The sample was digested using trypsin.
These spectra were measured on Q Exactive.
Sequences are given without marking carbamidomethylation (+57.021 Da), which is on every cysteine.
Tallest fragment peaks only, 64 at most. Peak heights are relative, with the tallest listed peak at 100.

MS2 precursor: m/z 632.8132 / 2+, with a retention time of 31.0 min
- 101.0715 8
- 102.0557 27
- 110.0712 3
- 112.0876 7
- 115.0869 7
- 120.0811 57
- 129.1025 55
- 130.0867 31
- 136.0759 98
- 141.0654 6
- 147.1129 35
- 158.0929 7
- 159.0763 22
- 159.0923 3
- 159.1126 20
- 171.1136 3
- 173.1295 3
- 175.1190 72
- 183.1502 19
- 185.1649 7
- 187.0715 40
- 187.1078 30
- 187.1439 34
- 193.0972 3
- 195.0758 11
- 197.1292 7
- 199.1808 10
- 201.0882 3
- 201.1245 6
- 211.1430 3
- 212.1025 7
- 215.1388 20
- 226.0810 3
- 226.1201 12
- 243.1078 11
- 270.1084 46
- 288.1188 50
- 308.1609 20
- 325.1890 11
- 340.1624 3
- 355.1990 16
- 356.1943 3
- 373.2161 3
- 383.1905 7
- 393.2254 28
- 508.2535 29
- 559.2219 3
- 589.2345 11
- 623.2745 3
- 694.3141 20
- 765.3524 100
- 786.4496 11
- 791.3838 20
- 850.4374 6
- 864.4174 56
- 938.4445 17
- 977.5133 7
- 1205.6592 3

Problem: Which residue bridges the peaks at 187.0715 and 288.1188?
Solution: Gap 101.0473: threonine (T), residue mass 101.0477.

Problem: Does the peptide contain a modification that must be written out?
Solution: None to report.

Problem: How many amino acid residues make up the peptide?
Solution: Residue count: 12.

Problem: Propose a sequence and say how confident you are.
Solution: GETLVAADDAFR - confident, 99%

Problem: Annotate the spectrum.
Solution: 765.3524 [y7], 175.1190 [y1], 120.0811 [immonium F], 864.4174 [y8], 288.1188 [b3], 270.1084 [b3-H2O], 187.0715 [b2], 187.1439 [internal TL-CO], 508.2535 [y4], 393.2254 [y3], 102.0557 [immonium E], 159.0763 [a2], 694.3141 [y6], 215.1388 [internal TL], 383.1905 [b4-H2O], 112.0876 [immonium R-NH3], 197.1292 [internal TL-H2O], 977.5133 [y9], 158.0929 [y1-NH3], 623.2745 [y5], 171.1136 [internal VA]

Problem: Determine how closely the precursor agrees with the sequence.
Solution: The calculated m/z equals 632.8120; accordingly, the error equals +1.8 ppm.

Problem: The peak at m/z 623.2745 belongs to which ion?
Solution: m/z 623.2745 corresponds to y5, i.e. the last 5 residues (DDAFR), charge 1+.